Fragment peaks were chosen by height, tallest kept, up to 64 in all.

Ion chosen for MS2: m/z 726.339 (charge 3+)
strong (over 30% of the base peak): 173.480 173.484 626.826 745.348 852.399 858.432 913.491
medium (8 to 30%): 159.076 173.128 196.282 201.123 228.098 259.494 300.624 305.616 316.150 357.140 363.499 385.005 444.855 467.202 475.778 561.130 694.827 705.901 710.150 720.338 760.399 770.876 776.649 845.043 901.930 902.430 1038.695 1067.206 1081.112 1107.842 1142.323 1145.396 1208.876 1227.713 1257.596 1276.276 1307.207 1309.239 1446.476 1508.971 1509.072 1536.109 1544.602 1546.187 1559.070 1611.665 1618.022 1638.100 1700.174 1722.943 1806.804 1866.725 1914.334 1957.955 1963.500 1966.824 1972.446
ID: TGSEVTVDMDANVLTDHSTGK - good, 90%
Formula: C88H145N25O37S
Stretches of unproven order: T1-G2, S3-E4, T6-D8, D10-V13, T15-K21
Marked peaks:
m/z 159.08: b2
m/z 228.10: b3-H2O
m/z 316.15: internal SEV
m/z 357.14: b4-H2O
m/z 694.83: y13++
m/z 720.34: parent-H2O+++
m/z 745.35: y7
m/z 852.40: y16++
m/z 858.43: y8
m/z 901.93: y17++
m/z 902.43: y17++ 13C
m/z 1257.60: y12

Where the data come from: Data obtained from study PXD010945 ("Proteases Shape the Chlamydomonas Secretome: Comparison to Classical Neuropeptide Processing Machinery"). The sample analysed here came from Chlamydomonas reinhardtii. Conditions of this sample: material: soluble secretome of mating gametes; extract: SDS-PAGE gel slice, tryptic digest. Digestion: trypsin. Instrument: Orbitrap Fusion; fragmentation: HCD.